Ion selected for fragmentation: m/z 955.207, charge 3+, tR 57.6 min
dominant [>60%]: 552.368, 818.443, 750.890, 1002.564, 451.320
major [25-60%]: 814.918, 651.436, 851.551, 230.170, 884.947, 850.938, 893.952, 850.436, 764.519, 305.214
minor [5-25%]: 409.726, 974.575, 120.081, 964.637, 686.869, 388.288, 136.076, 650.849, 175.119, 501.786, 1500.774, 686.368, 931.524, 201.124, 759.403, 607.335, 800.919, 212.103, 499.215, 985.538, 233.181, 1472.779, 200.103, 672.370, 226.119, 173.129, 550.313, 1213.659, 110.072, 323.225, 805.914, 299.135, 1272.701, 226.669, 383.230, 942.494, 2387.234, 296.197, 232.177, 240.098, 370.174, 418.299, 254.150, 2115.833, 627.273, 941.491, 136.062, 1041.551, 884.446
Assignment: [TMTpro]-RNQDLAPNSAEQASILSLVTK[TMTpro]
P(correct): 99%
Mods: a TMTpro tag on the N-terminus and a TMTpro tag on K21 | Chemical formula: C111[13C]14H213N31[15N]4O40 | Intensity explained: 77% | Backbone bonds with an ion: 17 of 20 | Protein: Interleukin enhancer-binding factor 2 (ILF2, Q12905) | Protein's organism: Homo sapiens | Order not fixed by the main ion series: R1-D4
Explained peaks: 173.129 internal-SI-CO; 200.103 internal-QA; 201.124 internal-SI; 212.103 internal-PN; 299.135 internal-PNS; 305.214 intact tag; 370.174 internal-APNS; 409.726 b4++; 451.320 y1; 499.215 internal-PNSAE; 501.786 b6++; 550.313 b7++; 552.368 y2; 607.335 b8++; 627.273 internal-PNSAEQ; 650.849 b9++; 651.436 y3; 686.368 b10++; 686.869 b10++ iso1; 750.890 b11++; 764.519 y4; 805.914 b12-H2O++; 814.918 b12++; 818.443 b4; 850.436 b13++; 850.938 b13++ iso1; 851.551 y5; 884.947 b14-H2O++; 893.952 b14++; 931.524 b5; 941.491 b15-H2O++; 964.637 y6; 974.575 a6; 985.538 b6-NH3; 1002.564 b6; 1041.551 b17-H2O++; 1213.659 b8; 1472.779 a11; 1500.774 b11

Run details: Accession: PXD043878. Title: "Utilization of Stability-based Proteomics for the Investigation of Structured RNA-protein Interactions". The sample material stems from Homo sapiens. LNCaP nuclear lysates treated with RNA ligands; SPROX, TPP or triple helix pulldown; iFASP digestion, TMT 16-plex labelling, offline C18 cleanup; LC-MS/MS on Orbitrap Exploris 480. Recorded for this sample: strain: LNCaP; material: nuclear lysate. Proteolysis was carried out with trypsin. Data were collected with HCD fragmentation on Orbitrap Exploris 480.